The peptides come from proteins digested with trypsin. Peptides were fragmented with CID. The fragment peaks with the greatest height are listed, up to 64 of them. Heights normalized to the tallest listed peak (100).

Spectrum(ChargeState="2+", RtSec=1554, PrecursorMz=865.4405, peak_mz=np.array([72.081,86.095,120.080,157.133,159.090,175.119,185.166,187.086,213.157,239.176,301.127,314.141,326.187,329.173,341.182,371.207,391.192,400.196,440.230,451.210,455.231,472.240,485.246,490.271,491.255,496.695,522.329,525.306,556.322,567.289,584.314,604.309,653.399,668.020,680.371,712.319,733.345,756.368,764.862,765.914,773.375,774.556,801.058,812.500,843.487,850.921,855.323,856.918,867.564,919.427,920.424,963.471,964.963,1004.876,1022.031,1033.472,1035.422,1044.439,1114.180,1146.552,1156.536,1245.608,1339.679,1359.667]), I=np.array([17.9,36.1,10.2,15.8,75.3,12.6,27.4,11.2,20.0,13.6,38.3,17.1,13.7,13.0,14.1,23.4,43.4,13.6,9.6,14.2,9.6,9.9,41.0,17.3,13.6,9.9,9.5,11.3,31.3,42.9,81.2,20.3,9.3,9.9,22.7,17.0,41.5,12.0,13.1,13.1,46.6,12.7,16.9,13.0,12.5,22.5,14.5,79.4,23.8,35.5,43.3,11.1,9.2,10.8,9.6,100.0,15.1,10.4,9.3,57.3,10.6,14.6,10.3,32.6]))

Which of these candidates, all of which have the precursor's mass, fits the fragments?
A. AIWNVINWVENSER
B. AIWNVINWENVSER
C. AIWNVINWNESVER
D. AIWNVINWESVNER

Answer B: AIWNVINWENVSER.

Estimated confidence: 0.99
Labelled peaks: 72.08: Imm-V, 86.10: Imm-L/I, 157.13: a2, 159.09: Imm-W, 175.12: y1, 185.17: int(VI-CO), 213.16: int(VI), 301.13: int(WN), 371.21: b3, 391.19: y3, 400.20: int(WNV), 451.21: y7-H2O^2, 485.25: b4, 490.27: y4, 556.32: a5, 567.29: b5-NH3, 584.31: b5, 604.31: y5, 680.37: b6-NH3, 733.35: y6, 764.86: y12-NH3^2, 773.38: y12^2, 856.92: precursor-NH3^2, 919.43: y7, 1033.47: y8, 1146.55: y9, 1245.61: y10, 1339.68: b11, 1359.67: y11